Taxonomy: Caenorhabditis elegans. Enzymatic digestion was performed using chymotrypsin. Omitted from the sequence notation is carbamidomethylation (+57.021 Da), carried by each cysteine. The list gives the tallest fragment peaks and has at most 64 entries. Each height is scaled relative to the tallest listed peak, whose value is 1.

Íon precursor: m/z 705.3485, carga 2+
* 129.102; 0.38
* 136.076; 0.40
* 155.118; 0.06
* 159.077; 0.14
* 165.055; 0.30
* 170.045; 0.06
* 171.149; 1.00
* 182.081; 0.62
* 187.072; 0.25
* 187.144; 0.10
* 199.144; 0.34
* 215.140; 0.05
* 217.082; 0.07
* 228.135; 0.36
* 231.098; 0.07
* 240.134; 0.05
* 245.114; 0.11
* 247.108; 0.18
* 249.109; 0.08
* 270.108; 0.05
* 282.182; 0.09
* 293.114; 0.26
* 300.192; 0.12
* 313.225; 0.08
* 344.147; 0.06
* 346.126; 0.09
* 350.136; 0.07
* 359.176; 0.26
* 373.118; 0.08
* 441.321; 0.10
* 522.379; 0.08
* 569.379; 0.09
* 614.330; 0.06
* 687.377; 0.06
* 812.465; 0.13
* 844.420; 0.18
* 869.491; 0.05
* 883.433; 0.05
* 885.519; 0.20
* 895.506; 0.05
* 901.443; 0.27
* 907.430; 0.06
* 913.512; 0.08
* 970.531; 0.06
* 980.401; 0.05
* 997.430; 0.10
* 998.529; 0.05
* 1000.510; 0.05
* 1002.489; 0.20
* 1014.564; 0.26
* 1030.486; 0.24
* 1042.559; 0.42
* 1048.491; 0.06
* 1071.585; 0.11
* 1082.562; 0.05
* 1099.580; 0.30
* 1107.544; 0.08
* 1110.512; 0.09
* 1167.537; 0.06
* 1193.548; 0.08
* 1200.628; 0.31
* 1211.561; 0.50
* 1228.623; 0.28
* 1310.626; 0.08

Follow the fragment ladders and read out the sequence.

The neutral mass is 1408.682 Da for the 2+ precursor at m/z 705.3485.

In the y series, reading runs from the C-terminus and begins at water plus a proton (19.018):
y1 182.081: +163.063 = Y
y? 997.430: +815.349 = a gap of unknown composition
y? 1110.512: +113.082 = L/I
y? 1211.561: +101.049 = T
y? 1310.626: +99.065 = V
Mass difference, last y ion to MH+: 99.06 = V

b series, read from the N-terminus, beginning at a proton (1.007):
b2 199.144: +198.137 = a mass that would fit V + V
b3 300.192: +101.048 = T
b5 569.379: +269.187 = a gap that could be L/I + R
b7 812.465: +243.086 = a gap that could be D + Q, or E + N, or G + W
b8 913.512: +101.047 = T
b9 1042.559: +129.047 = E
b10 1099.580: +57.021 = G
b11 1228.623: +129.043 = E
Beyond the last b ion, up to the whole peptide (MH+, less water): 163.06 = Y

From b 569.379, y 997.430 and the neutral mass: 156.11 = R

Combined: VVTLR[243.086 Da]TEGEY. These steps give only the mass of each gap. L stands for leucine or isoleucine, which have the same mass.

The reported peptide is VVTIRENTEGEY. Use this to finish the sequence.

- EN: calculated 243.086, observed 243.086
Its calculated mass is 1408.683 Da, and the precursor gives 1408.682.

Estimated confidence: confident
Labelled peaks: imm Y = 136.076; internal-EG-CO = 159.077; a_2 = 171.149; y_1 = 182.081; internal-EG = 187.072; internal-TI-CO = 187.144; b_2 = 199.144; internal-TI = 215.140; internal-TE = 231.098; b_3-H2O = 282.182; y_2-H2O = 293.114; b_3 = 300.192; y_3-H2O = 350.136; b_5 = 569.379; b_7 = 812.465; a_8 = 885.519; b_8-H2O = 895.506; b_8 = 913.512; y_8-NH3 = 980.401; y_8 = 997.430; a_9 = 1014.564; b_9 = 1042.559; a_10 = 1071.585; b_10-NH3 = 1082.562; b_10 = 1099.580; y_9 = 1110.512; y_10-H2O = 1193.548; a_11 = 1200.628; y_10 = 1211.561; b_11 = 1228.623; y_11 = 1310.626